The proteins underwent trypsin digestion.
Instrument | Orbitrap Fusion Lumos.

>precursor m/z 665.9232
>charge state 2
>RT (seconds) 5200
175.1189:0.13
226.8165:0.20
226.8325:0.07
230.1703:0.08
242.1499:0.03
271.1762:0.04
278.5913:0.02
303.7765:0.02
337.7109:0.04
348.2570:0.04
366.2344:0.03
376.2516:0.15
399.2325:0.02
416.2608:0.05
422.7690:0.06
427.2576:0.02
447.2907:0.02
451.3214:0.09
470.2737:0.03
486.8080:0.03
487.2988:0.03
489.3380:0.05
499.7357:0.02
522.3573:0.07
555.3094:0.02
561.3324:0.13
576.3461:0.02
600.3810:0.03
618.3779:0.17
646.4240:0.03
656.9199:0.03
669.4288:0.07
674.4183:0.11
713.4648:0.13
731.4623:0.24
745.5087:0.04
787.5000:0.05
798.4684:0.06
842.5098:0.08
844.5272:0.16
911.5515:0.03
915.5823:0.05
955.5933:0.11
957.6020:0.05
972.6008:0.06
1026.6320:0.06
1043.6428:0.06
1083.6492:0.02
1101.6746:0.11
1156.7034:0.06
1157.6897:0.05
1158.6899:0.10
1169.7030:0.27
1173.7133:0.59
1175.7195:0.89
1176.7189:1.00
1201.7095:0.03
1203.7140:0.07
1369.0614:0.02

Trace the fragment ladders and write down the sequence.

Precursor record: m/z 665.9232 | charge 2+ | neutral mass 1329.832 Da.

From the C-terminus, the y series, with water plus one proton (19.018) as its origin:
y1 175.1189: +156.1011 = R
y(n) 416.2608: +241.1419 = a mass that would fit L/I + Q
y(n) 487.2988: +71.0380 = A
y(n) 600.3810: +113.0822 = L/I
y(n) 713.4648: +113.0838 = L/I
y(n) 842.5098: +129.0450 = E
y(n) 955.5933: +113.0835 = L/I
Going from the last y ion to the whole peptide (MH+): 375.25 = A with the terminal +304.21

Take a proton (1.007) as the start and read the b series from the N-terminus:
b1 376.2516: +375.2443 = A with the terminal +304.21
b2 489.3380: +113.0864 = L/I
b3 618.3779: +129.0399 = E
b4 731.4623: +113.0844 = L/I
b6 915.5823: +184.1200 = a mass that would fit A + L/I
b7 972.6008: +57.0185 = G
b8 1043.6428: +71.0420 = A
Delta (MH+ - H2O - last b): 269.19 = a mass that would fit L/I + R

The complement of y 175.1189 lies 113.08 from b 1043.6428: L/I

The peptide assignment is [TMTpro]-AIEIIAGALR, for which the calculated mass is 1329.830 Da. The ladders do not distinguish L from I.

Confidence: very strong
Annotation: 175.1189 is y1 +R; 416.2608 is y4 +GAL; 487.2988 is y5 +A; 600.3810 is y6 +I; 713.4648 is y7 +I; 842.5098 is y8 +E; 955.5933 is y9 +I; 376.2516 is b1 +[TMTpro]-A; 489.3380 is b2 +I; 618.3779 is b3 +E; 731.4623 is b4 +I; 915.5823 is b6 +IA; 972.6008 is b7 +G; 1043.6428 is b8 +A; 271.1762 is y2-NH3; 399.2325 is y4-NH3; 470.2737 is y5-NH3; 348.2570 is a1; 656.9199 is p-H2O(2+); 242.1499 is internal-IAG; 427.2576 is internal-EIIA
Probable second peptide in the scan: [TMTpro]-AANIIGIQIEFAK[TMTpro], 3+, precursor 666.07. Ions: 447.2907 is b2; 451.3214 is y1; 522.3573 is y2; 561.3324 is b3; 669.4288 is y3; 674.4183 is b4; 787.5000 is b5; 798.4684 is y4; 911.5515 is y5; 957.6020 is b7